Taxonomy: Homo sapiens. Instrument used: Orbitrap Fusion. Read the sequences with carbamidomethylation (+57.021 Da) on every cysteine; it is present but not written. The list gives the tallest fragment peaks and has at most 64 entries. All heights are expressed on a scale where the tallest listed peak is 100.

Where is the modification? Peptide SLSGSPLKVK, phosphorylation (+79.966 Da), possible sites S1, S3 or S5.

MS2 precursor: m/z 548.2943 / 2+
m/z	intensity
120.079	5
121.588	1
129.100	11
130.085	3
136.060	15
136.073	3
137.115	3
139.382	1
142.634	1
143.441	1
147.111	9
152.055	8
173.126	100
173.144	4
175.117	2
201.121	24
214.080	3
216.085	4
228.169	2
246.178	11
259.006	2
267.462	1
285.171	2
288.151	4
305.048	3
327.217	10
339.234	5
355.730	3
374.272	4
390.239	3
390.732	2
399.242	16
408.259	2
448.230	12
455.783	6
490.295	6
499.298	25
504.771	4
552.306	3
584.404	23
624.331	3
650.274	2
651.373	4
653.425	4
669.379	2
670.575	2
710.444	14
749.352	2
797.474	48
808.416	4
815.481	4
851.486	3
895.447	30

S5 fits b(3)+ at 288.151 and y(7)+ at 808.416; the alternative, S3, fails to. The site that agrees with b(2)+ at 201.121, y(8)++ at 448.230 and y(8)+ at 895.447 is S5 and not S1. Modification site S5, peptide SLSGS(+79.97)PLKVK.

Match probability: 99%
Peak identities: 173.126 is a(2)+ | 797.474 is y(8)-H3PO4+ | 895.447 is y(8)+ | 499.298 is precursor-H3PO4++ | 201.121 is b(2)+ | 584.404 is y(5)+ | 399.242 is y(8)-H3PO4++ | 710.444 is y(7)-H3PO4+ | 448.230 is y(8)++ | 246.178 is y(2)+ | 129.100 is y(1)-H2O+ | 327.217 is y(6)-H3PO4++ | 147.111 is y(1)+ | 455.783 is y(9)-H3PO4++ | 339.234 is internal-PLK | 374.272 is y(3)+ | 808.416 is y(7)+ | 288.151 is b(3)+ | 653.425 is y(6)-H3PO4+ | 504.771 is y(9)++ | 130.085 is y(1)-NH3+ | 355.730 is y(7)-H3PO4++ | 851.486 is b(9)-H3PO4+ | 624.331 is b(7)-H3PO4+ | 228.169 is y(2)-H2O+